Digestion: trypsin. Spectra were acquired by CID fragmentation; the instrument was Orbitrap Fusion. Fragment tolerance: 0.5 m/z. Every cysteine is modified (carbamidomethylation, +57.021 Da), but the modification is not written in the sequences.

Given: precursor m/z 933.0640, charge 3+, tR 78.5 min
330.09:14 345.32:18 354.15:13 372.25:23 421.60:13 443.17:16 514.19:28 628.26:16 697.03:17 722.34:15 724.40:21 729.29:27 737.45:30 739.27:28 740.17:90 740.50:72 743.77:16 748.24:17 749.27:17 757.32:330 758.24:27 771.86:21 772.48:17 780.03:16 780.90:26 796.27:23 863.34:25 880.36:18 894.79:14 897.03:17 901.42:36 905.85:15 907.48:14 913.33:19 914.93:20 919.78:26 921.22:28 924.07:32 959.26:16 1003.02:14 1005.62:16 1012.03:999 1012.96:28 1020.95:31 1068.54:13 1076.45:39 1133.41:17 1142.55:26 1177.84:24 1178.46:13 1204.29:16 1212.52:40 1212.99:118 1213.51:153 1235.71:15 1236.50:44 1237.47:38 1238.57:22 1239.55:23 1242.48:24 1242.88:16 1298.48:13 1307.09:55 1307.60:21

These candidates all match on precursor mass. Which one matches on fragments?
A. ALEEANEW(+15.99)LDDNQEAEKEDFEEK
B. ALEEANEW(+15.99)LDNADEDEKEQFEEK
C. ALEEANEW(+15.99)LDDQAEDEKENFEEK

It is A, ALEEANEW(+15.99)LDDNQEAEKEDFEEK.

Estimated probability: 90%
Assigned peaks: 514.19 b5+; 729.29 a7+; 740.17 b7-NH3+; 757.32 b7+; 758.24 b7+ iso1; 796.27 y6+; 863.34 y14++; 919.78 y15++; 1012.03 y16-H2O++; 1020.95 y16++; 1076.45 y17-H2O++; 1142.55 y18++; 1177.84 y19++; 1236.50 y10-NH3+; 1237.47 y10-NH3+ iso1; 1242.48 y20++; 1307.09 y21++